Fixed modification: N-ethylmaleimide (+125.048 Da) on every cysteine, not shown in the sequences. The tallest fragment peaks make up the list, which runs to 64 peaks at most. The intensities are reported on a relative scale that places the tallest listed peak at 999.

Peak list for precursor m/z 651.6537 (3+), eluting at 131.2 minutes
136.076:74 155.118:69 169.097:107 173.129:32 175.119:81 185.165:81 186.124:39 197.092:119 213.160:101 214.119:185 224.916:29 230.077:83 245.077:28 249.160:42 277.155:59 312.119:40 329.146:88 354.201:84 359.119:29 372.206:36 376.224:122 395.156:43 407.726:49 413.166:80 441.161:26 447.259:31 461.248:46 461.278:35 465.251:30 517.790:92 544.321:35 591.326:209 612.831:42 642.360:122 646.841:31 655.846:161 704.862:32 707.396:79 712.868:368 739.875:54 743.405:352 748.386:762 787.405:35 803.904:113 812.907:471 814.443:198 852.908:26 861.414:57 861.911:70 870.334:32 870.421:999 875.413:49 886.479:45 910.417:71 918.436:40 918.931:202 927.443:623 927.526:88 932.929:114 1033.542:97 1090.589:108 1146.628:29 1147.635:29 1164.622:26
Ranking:
- VNDEANEFLVDRVYNR [99%]
Elemental formula: C84H129N25O29
Theoretical neutral mass: 1951.9388 Da
Error: +0.2 ppm
Bonds covered: 11 of 15
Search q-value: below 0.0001
Peak identities:
136.076 imm(Y)
175.119 y1
186.124 a2
197.092 b2-NH3
214.119 b2
230.077 internal ND
245.077 internal DE
312.119 b3-NH3
329.146 b3
354.201 y5(2+)
359.119 internal NDE
441.161 b4-NH3
461.248 y7(2+)
517.790 y8(2+)
591.326 y9(2+)
646.841 y10-H2O(2+)
655.846 y10(2+)
707.396 y5
712.868 y11(2+)
739.875 y12-NH3(2+)
748.386 y12(2+)
803.904 y13-H2O(2+)
812.907 y13(2+)
861.414 y14-H2O(2+)
861.911 y14-NH3(2+)
870.421 y14(2+)
918.436 y15-H2O(2+)
918.931 y15-NH3(2+)
927.443 y15(2+)
1164.622 y9-NH3
Apparently also in the isolation window: VLYIAPITQER, charge 2, m/z 651.87; its peaks: b2 213.160, b3 376.224, y6 743.405, y7 814.443, y8 927.526, y9 1090.589

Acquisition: The sample was obtained from Drosophila melanogaster. Proteins were digested with trypsin. Recorded with HCD fragmentation (instrument: Q Exactive Plus).